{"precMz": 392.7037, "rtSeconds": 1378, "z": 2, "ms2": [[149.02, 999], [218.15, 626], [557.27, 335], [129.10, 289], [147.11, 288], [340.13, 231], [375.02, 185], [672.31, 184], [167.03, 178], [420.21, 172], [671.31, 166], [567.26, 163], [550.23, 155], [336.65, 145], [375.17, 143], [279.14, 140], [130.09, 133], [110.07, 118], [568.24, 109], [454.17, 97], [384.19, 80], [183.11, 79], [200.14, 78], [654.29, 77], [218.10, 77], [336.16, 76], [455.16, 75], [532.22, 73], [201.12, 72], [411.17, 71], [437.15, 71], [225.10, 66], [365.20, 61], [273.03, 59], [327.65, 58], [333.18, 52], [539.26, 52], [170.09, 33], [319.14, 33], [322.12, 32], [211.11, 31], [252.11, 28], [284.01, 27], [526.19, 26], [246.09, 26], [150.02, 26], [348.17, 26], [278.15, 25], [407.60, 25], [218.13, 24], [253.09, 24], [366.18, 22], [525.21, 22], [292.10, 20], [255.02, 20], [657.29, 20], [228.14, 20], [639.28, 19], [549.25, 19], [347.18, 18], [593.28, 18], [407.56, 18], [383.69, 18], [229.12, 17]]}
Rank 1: INHSDAK
Est. probability: 99%
Also possible: none found
Modifications: none
Calculated monoisotopic mass: 783.3875 Da
Error: +6.8 ppm
Backbone bonds with an ion: 6 of 6
Species: Homo sapiens
Order taken from the database: none
Peak identities:
imm. H: 110.07
y1-H2O: 129.10
y1-NH3: 130.09
y1: 147.11
a2: 200.14
y2-NH3: 201.12
b2-NH3: 211.11
y2: 218.15
int(HS): 225.10
b2: 228.14
int(NH): 252.11
y5++: 279.14
int(HSD-H2O): 322.12
y6-NH3++: 327.65
y3: 333.18
y6++: 336.16
int(HSD): 340.13
b3-H2O: 347.18
b3-NH3: 348.17
b3: 365.20
precursor-H2O++: 383.69
precursor-NH3++: 384.19
int(HSDA): 411.17
y4: 420.21
int(NHSD): 454.17
y5-H2O: 539.26
b5-H2O: 549.25
b5-NH3: 550.23
y5: 557.27
b5: 567.26
y6-NH3: 654.29
y6: 671.31

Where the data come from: organism=Homo sapiens. The protease used was trypsin. The technique used to fragment the peptides was HCD.